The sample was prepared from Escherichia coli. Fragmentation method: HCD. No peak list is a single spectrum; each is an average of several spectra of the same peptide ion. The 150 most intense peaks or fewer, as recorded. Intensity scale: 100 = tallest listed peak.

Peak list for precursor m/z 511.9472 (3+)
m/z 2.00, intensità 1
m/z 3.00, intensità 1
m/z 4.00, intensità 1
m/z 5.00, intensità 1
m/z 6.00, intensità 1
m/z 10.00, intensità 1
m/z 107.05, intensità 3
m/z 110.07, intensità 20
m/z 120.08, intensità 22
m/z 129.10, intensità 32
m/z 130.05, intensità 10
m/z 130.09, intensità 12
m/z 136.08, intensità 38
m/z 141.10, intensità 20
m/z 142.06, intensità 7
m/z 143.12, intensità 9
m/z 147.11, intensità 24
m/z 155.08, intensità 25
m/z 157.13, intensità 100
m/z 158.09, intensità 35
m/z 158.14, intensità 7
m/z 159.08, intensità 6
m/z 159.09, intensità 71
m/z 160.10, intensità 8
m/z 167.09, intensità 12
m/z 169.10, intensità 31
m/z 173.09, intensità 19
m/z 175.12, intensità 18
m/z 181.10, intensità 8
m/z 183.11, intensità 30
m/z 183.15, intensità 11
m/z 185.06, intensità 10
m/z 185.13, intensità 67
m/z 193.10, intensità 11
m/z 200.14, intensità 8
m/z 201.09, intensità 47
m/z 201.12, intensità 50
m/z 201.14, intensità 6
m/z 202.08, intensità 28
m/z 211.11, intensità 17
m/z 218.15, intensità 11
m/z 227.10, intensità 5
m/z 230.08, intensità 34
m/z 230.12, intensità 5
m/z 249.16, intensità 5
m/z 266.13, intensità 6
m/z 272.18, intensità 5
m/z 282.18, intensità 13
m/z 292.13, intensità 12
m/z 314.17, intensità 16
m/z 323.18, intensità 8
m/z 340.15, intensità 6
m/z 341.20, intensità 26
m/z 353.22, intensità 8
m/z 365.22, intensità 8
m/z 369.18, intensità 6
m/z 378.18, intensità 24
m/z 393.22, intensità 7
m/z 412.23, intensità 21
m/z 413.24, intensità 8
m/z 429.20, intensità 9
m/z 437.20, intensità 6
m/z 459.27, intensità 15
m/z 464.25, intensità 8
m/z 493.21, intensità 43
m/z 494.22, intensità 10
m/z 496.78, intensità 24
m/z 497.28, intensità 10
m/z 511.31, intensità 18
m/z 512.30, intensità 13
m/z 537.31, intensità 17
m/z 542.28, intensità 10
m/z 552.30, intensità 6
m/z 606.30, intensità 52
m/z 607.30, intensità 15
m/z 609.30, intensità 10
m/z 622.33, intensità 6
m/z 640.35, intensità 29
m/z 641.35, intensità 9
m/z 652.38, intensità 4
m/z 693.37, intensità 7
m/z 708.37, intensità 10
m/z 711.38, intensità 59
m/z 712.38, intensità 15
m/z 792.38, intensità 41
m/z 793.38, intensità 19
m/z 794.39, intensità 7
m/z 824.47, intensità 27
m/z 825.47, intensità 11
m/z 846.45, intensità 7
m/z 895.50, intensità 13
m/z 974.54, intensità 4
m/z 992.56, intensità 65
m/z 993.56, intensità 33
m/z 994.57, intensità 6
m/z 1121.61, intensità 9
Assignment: LAEVEPALAEVAH(+57.02)K
Estimated confidence: 99%
Explained intensity: 42%
Organism: Escherichia coli
Peak assignments: a2 157.13 | b2 185.13 | y9 992.56 | y6 711.38 | y9 isotope 993.56 | y1-H2O 129.10 | y5 640.35 | y7 824.47 | y2 341.20 | y1 147.11 | y9++ 496.78 | y3 412.23 | imm(H) 110.07 | b3 314.17 | y6 isotope 712.38 | internal-PAL 282.18 | y8 895.50 | y1-NH3 130.09 | y7 isotope 825.47 | b5 542.28 | y9++ isotope 497.28 | y10 1121.61 | internal-AEVE 429.20 | y5 isotope 641.35 | y2-H2O 323.18 | internal-PALA 353.22 | internal-LAEV 413.24 | y6-H2O 693.37 | a2 isotope 158.14 | y9 2nd isotope 994.57 | y10-H2O++ 552.30 | y5-H2O 622.33